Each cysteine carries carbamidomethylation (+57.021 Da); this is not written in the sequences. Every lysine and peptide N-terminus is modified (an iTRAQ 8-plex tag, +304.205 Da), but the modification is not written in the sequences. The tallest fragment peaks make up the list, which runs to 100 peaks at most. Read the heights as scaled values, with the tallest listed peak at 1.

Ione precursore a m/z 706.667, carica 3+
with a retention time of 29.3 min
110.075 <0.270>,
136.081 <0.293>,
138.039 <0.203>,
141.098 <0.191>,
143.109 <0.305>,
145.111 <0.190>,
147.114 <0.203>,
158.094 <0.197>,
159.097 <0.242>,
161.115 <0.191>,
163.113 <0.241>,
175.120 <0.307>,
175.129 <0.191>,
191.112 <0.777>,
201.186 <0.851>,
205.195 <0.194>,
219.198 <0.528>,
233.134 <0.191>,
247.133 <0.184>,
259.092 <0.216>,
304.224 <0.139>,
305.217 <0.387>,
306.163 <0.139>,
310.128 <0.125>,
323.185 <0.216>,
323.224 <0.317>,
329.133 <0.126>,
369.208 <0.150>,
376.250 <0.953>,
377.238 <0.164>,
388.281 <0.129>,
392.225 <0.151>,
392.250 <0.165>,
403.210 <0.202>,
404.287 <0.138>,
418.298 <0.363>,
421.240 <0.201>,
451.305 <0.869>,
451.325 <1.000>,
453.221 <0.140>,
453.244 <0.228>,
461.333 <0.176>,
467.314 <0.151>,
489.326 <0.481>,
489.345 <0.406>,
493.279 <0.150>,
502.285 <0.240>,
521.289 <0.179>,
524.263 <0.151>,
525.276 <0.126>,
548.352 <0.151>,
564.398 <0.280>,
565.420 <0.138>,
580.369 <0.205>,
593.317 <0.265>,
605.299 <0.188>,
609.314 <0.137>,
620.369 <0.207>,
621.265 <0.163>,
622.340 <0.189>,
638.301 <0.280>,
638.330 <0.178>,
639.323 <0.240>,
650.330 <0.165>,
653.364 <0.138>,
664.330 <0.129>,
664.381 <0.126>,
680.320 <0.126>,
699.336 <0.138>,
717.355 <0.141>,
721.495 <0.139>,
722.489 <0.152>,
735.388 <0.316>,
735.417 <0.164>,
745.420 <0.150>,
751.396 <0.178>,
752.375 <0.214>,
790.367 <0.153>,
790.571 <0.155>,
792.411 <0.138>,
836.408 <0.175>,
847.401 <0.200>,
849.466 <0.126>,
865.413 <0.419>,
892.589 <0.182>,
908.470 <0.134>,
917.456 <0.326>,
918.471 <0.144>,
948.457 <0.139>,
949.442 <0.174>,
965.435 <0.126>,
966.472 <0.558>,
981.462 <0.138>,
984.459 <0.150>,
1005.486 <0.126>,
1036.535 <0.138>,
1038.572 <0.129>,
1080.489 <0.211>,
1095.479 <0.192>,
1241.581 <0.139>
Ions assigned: 158.094 = y1-NH3, 175.120 = y1, 306.163 = y2, 376.250 = b1, 453.221 = y3, 461.333 = a2, 489.326 = b2, 524.263 = y4, 620.369 = b3, 621.265 = y5-NH3, 638.301 = y5, 735.388 = b4, 751.396 = y6, 792.411 = b5, 865.413 = y7, 918.471 = b7-H2O, 948.457 = y8-H2O, 949.442 = y8-NH3, 966.472 = y8, 1005.486 = b8-H2O
First choice: AIMDGGSSETNINAFMR
P(correct): 0.99
Modifications: only the fixed ones
Elemental formula: C81[13C]7H144N25[15N]O30S2
Theoretical neutral mass: 2117.0188 Da
Bonds covered: 13 of 16
Precursor neutral mass: 2116.979 Da

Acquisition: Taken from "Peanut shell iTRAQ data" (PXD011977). The material is from Arachis hypogaea. The sample: run type: fraction series; material: shell; extract: high-pH reversed-phase peptide fraction; itraq channels: mixed treatment conditions. Digestion was done with trypsin. The mass spectrometer was TripleTOF 5600.